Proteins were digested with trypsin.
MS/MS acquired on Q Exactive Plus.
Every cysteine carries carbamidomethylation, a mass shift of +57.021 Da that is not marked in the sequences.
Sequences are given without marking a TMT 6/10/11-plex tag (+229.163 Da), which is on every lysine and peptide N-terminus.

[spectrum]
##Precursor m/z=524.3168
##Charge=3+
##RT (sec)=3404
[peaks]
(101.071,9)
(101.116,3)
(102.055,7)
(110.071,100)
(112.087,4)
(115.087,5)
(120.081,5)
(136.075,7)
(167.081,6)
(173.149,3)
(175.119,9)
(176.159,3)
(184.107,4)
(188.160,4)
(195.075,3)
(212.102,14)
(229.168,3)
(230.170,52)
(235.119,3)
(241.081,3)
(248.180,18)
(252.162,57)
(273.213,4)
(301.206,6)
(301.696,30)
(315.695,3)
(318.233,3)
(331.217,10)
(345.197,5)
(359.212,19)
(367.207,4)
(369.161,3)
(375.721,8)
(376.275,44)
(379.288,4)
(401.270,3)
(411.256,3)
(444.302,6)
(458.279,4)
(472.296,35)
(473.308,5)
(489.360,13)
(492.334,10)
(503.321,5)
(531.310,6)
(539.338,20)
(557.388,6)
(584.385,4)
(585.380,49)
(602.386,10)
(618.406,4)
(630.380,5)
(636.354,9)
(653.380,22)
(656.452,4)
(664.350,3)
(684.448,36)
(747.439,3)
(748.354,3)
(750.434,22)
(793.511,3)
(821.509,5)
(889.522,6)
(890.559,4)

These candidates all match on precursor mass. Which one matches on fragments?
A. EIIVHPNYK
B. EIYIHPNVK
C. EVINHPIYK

(A)

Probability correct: 99%
Fragment matches: y(1) 376.275; y(2) 539.338; y(3) 653.380; y(4) 750.434; y(4)++ 375.721; b(1) 359.212; b(2) 472.296; b(3) 585.380; b(4) 684.448; b(5) 821.509; b(5)++ 411.256; y(3)-NH3 636.354; y(4)-NH3++ 367.207; a(1) 331.217; a(2) 444.302; a(3) 557.388; a(4) 656.452; a(5) 793.511; int PN-CO 184.107; int PN 212.102; int HP 235.119; imm. E 102.055; imm. H 110.071; imm. Y 136.075; whole tag 230.170